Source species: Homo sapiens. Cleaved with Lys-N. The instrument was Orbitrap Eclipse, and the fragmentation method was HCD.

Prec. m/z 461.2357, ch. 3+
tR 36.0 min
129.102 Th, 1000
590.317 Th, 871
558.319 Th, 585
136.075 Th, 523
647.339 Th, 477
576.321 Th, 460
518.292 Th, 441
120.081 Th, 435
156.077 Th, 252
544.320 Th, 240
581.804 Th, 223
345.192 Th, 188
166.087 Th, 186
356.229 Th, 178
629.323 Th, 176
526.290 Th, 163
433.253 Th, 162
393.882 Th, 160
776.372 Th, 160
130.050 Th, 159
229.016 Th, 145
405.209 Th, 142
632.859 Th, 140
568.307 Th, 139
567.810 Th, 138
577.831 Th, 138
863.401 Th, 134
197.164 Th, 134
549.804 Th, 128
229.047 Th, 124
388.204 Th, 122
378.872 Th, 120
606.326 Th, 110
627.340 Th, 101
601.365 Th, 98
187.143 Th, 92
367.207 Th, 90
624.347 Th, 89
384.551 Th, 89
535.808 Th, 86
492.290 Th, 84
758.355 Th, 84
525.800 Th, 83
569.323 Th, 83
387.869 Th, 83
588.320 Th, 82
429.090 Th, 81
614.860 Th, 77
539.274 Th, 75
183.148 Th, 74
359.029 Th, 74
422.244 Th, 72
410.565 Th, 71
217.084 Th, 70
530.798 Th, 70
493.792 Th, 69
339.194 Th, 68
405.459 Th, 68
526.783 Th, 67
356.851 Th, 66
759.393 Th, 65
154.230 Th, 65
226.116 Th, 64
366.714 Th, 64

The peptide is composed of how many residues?
It contains 11 residues.

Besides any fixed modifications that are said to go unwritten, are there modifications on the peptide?
None.

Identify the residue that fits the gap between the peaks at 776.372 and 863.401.
The spacing of 87.029 matches serine (S), whose residue mass is 87.032.

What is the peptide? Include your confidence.
KNIYSEELRET (confidence 99%)

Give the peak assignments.
405.209 = y3 | 518.292 = y4 | 647.339 = y5 | 776.372 = y6 | 863.401 = y7 | 356.229 = b3 | 606.326 = b5 | 629.323 = y5-H2O | 758.355 = y6-H2O | 226.116 = b2-NH3 | 588.320 = b5-H2O | 136.075 = Imm-Y

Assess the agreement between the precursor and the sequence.
That is an error of -2.3 ppm, since the calculated m/z is 461.2368.

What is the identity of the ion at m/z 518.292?
That's y4 at m/z 518.292, in other words the last 4 residues (LRET), charge 1+.

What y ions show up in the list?
y3, y4, y5, y6 and y7.

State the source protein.
Prelamin-A/C (LMNA, P02545), residues 208 to 218.